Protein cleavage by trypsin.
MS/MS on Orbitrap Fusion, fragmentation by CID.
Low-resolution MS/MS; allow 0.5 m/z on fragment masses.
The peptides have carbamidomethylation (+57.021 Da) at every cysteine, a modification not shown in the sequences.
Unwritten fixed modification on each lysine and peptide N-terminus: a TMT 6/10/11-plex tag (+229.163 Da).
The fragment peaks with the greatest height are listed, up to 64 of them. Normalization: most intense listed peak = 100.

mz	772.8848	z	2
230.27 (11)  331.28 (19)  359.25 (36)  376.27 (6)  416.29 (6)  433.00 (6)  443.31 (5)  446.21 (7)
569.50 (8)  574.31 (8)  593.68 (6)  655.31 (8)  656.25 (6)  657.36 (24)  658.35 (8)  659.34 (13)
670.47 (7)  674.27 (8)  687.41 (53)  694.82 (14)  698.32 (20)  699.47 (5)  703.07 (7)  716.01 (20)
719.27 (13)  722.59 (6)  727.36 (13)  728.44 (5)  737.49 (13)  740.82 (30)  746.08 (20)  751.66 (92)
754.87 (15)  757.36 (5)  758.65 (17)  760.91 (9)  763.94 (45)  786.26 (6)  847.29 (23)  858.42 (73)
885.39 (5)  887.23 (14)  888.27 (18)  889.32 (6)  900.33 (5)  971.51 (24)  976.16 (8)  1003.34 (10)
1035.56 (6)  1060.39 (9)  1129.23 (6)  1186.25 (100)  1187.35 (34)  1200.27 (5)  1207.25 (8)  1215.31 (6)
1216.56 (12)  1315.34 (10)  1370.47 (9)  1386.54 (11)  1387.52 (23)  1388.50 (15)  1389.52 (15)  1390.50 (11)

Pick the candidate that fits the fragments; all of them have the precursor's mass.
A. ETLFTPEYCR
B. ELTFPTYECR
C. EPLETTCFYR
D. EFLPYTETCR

EPLETTCFYR (C). b and y ions matched: 4 for A, 5 for B, 12 for C and 5 for D.

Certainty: 0.99
Interpreted peaks:
746.08 y5
847.29 y6
976.16 y7
1186.25 y9
593.68 y9++
359.25 b1
569.50 b3
698.32 b4
900.33 b6
1060.39 b7
1370.47 b9
331.28 a1
670.47 a4
763.94 precursor-H2O++
699.47 b4 isotope
1187.35 y9 isotope